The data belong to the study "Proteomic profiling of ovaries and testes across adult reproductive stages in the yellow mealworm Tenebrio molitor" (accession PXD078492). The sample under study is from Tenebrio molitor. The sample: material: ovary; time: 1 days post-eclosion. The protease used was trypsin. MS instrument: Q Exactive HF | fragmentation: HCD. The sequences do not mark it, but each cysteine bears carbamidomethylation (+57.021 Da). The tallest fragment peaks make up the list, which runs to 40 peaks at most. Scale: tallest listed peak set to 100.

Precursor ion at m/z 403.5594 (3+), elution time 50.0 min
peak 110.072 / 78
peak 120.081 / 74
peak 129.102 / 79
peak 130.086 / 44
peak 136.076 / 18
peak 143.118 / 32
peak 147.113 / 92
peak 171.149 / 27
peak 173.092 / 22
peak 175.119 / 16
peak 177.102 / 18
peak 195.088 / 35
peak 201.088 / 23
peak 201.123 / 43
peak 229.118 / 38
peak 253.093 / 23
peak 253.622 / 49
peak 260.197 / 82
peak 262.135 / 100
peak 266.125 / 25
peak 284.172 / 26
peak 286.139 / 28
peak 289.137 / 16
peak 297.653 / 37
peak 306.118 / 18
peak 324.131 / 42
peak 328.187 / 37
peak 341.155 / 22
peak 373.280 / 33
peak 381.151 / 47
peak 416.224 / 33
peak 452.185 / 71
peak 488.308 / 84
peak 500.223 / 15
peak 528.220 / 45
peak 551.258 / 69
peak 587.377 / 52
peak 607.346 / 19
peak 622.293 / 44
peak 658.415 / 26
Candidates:
- ADHQVAVDILK, confident
Modified residues: none
Calculated monoisotopic mass: 1207.6561 Da
Precursor error: +0.2 ppm
Bonds covered: 8 of 10
Source protein: Sex-regulated protein janus-A (GEV33_008263, A0A8J6HHM9)
Location: 105-115
Protein's organism: Tenebrio molitor
Observed mass: 1207.656 Da
Order taken from the database: A1-H3
Labelled peaks: {"y1": 147.113, "y2": 260.197, "y3": 373.280, "y4": 488.308, "y5": 587.377, "y6": 658.415, "b3": 324.131, "b4": 452.185, "b5": 551.258, "b6": 622.293, "y1-H2O": 129.102, "y1-NH3": 130.086, "b3-H2O": 306.118, "internal DI-CO": 201.123, "internal DI": 229.118, "internal DH": 253.093, "internal HQ": 266.125, "internal AVD": 286.139, "internal VDI": 328.187, "internal DHQ": 381.151, "Imm-H": 110.072}